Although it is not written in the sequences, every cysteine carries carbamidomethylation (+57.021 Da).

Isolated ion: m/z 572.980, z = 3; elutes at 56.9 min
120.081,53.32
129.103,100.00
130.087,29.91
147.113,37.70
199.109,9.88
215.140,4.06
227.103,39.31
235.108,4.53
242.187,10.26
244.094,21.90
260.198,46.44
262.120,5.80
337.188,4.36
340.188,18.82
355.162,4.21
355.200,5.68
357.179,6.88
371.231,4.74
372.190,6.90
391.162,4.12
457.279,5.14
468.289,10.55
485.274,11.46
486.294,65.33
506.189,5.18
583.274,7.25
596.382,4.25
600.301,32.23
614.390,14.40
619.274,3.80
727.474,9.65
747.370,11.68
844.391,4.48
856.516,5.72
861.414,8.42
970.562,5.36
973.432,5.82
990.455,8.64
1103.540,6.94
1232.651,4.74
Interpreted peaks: 120.08 = imm. F, 129.10 = y1-H2O+, 130.09 = y1-NH3+, 147.11 = y1+, 199.11 = int(PE-CO), 227.10 = int(PE), 242.19 = y2-H2O+, 244.09 = int(NE), 260.20 = y2+, 262.12 = int(FN), 337.19 = int(KPE-H2O), 340.19 = int(PEI), 355.16 = b4-NH3+, 355.20 = int(KPE), 357.18 = int(NEL), 371.23 = y3-H2O+, 372.19 = b4+, 391.16 = int(FNE), 457.28 = a5+, 485.27 = b5+, 486.29 = y4+, 506.19 = int(DFNE), 583.27 = b6-NH3+, 596.38 = y5-H2O+, 600.30 = b6+, 614.39 = y5+, 727.47 = y6+, 747.37 = b7+, 844.39 = b8-NH3+, 856.52 = y7+, 861.41 = b8+, 970.56 = y8+, 973.43 = b9-NH3+, 990.46 = b9+, 1103.54 = b10+, 1232.65 = y10+
Top candidate: KGGEIDFNELKPEIK (confidence 99%)
Theoretical neutral mass: 1715.9094 Da | Intensity explained: 96% | Bonds covered: 10 of 14 | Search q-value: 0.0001 | Order not fixed by the main ion series: K1-E4, P12-E13

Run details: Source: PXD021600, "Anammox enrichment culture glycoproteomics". The study's record names Candidatus Kuenenia stuttgartensis and Candidatus Brocadia sapporoensis. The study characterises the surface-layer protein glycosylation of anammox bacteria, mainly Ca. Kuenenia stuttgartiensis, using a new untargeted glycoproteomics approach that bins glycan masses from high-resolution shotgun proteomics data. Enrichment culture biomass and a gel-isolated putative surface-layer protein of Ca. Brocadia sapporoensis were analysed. The sample: material: enrichment culture biomass. The proteins were cleaved with trypsin. Mass spectrometer Q Exactive, fragmentation HCD.